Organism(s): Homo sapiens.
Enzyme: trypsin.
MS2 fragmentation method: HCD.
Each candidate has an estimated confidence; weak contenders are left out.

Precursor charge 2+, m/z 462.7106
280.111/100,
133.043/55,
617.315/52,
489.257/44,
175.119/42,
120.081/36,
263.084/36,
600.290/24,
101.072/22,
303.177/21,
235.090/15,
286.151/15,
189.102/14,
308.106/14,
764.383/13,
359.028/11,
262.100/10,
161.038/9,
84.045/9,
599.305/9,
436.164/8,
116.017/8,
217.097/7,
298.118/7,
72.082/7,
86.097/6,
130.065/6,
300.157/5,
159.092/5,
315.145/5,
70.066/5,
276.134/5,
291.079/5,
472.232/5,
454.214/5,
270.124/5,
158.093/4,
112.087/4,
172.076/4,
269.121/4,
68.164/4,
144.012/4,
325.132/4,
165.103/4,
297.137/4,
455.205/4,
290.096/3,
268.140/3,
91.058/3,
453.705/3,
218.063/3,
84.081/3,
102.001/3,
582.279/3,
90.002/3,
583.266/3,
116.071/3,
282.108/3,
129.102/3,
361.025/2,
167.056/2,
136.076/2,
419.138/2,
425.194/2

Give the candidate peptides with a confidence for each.
C(cam)FQWQR
ID confidence: confident

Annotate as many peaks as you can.
ion	m/z
imm(Q-NH3)	84.045
imm(Q)	101.072
imm(R-NH3)	112.087
imm(F)	120.081
a1	133.043
y1-NH3	158.093
imm(W)	159.092
y1	175.119
int. FQ	276.134
a2	280.111
y2-NH3	286.151
b2-H2O	290.096
y2	303.177
b2	308.106
int. QW	315.145
b3-NH3	419.138
b3	436.164
precursor-H2O^2	453.705
y3-NH3	472.232
y3	489.257
y4-H2O	599.305
y4-NH3	600.290
y4	617.315
y5	764.383

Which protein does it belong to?
Lactotransferrin (LTF, P02788), residues 38 to 43.

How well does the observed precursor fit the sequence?
Using the theoretical m/z of 462.7109, one obtains an error of -0.6 ppm.

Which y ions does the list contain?
y1, y2, y3, y4 and y5.